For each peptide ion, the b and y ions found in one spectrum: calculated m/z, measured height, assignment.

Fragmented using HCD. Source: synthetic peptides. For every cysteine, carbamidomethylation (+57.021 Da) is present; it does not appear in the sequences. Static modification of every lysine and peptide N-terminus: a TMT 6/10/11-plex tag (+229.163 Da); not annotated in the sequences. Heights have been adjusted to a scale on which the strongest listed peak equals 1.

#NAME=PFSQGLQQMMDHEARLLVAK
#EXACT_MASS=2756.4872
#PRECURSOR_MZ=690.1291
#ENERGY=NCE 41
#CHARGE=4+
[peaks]
[746.403,1.000] b5
[633.398,0.680] y9++
[376.276,0.470] y1
[690.912,0.340] y10++
[821.952,0.330] y12++
[447.313,0.290] y2
[500.347,0.280] y7++
[689.382,0.280] b4
[756.432,0.280] y11++
[859.488,0.280] b6
[561.323,0.260] b3
[474.291,0.220] b2
[546.381,0.220] y3
[885.981,0.110] y13++
[659.465,0.090] y4
[987.546,0.090] b7
[772.549,0.070] y5
[564.869,0.060] y8++
$$$$

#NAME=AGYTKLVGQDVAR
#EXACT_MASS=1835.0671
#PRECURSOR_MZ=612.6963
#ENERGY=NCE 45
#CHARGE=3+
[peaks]
[175.119,1.000] y1
[345.224,0.840] y3
[490.302,0.350] b5++
[301.207,0.210] b1
[546.845,0.210] b6++
[358.229,0.170] b2
[246.156,0.140] y2
[521.292,0.120] b3
[746.432,0.120] b10++
[645.331,0.110] y6
[622.340,0.090] b4
[596.379,0.080] b7++
[744.400,0.080] y7
[857.484,0.060] y8
[460.251,0.050] y4
[624.889,0.040] b8++
[588.310,0.020] y5
[688.919,0.020] b9++
[831.485,0.020] b12++
[658.398,0.010] y10++
[768.441,0.010] y12++
$$$$

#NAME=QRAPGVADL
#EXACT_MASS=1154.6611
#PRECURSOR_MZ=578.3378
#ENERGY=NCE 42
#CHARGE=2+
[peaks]
[512.790,1.000] b8++
[370.224,0.420] b5++
[419.758,0.330] b6++
[247.129,0.290] y2
[455.277,0.270] b7++
[132.102,0.230] y1
[514.330,0.180] b2
[358.229,0.150] b1
[571.309,0.150] y6
[739.441,0.140] b5
[838.510,0.100] b6
[585.367,0.060] b3
[341.714,0.050] b4++
[798.447,0.040] y8
[1024.574,0.040] b8
[318.166,0.030] y3
[642.346,0.030] y7
[909.547,0.020] b7
$$$$

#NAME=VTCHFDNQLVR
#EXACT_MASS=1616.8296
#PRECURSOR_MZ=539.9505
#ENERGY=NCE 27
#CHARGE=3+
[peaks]
[364.192,1.000] b4++
[744.400,0.560] y6
[495.239,0.480] b6++
[590.317,0.420] b3
[891.468,0.350] y7
[437.726,0.320] b5++
[629.373,0.260] y5
[616.290,0.230] b8++
[175.119,0.220] y1
[727.376,0.190] b4
[514.767,0.170] y8++
[672.832,0.140] b9++
[552.261,0.130] b7++
[446.238,0.100] y7++
[387.271,0.070] y3
[274.187,0.060] y2
[430.286,0.060] b2
[722.366,0.050] b10++
[329.239,0.030] b1
[594.783,0.020] y9++
[874.444,0.020] b5
[645.306,0.010] y10++
[1028.527,0.010] y8
$$$$

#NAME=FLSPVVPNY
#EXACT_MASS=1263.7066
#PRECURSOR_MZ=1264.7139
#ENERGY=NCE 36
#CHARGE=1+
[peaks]
[577.355,1.000] b3
[377.239,0.850] b1
[490.323,0.740] b2
[773.476,0.550] b5
[393.177,0.190] y3
[674.407,0.100] b4
[872.544,0.100] b6
[296.124,0.060] y2
[492.245,0.030] y4
$$$$

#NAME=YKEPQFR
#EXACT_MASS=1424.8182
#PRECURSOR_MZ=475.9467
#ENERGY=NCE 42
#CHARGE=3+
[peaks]
[440.271,1.000] b3++
[547.299,0.870] y4
[175.119,0.620] y1
[375.749,0.360] b2++
[552.826,0.250] b5++
[393.234,0.170] b1
[488.797,0.170] b4++
[322.187,0.100] y2
[517.303,0.090] y6++
[676.341,0.070] y5
[450.246,0.030] y3
[274.153,0.010] y4++
$$$$

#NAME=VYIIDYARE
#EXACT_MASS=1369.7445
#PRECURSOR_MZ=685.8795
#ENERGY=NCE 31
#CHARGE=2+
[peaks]
[833.497,1.000] b5
[538.262,0.870] y4
[1042.520,0.460] y8
[329.239,0.260] b1
[612.353,0.240] b8++
[605.386,0.230] b3
[492.302,0.180] b2
[718.470,0.120] b4
[996.560,0.120] b6
[879.457,0.110] y7
[766.373,0.100] y6
[1067.597,0.090] b7
[304.162,0.020] y2
[375.199,0.020] y3
[148.060,0.010] y1
$$$$

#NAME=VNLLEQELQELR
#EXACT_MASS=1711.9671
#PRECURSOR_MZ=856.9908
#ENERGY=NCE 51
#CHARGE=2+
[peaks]
[443.282,1.000] b2
[175.119,0.730] y1
[556.366,0.630] b3
[329.239,0.570] b1
[288.203,0.400] y2
[669.450,0.280] b4
[798.492,0.190] b5
[658.388,0.070] y5
[926.551,0.050] b6
[417.246,0.040] y3
[545.304,0.040] y4
[915.489,0.020] y7
[1055.593,0.020] b7
[787.431,0.010] y6
$$$$

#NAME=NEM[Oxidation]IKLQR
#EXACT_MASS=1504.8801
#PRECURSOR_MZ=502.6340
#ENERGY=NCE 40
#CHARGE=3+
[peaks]
[175.119,1.000] y1
[473.256,0.415] b2
[344.213,0.215] b1
[387.263,0.138] y4++
[443.805,0.123] y5++
[545.820,0.108] b5++
[416.262,0.092] y3
[620.291,0.077] b3
[303.178,0.062] y2
[773.519,0.046] y4
[602.362,0.031] b6++
[666.391,0.031] b7++
$$$$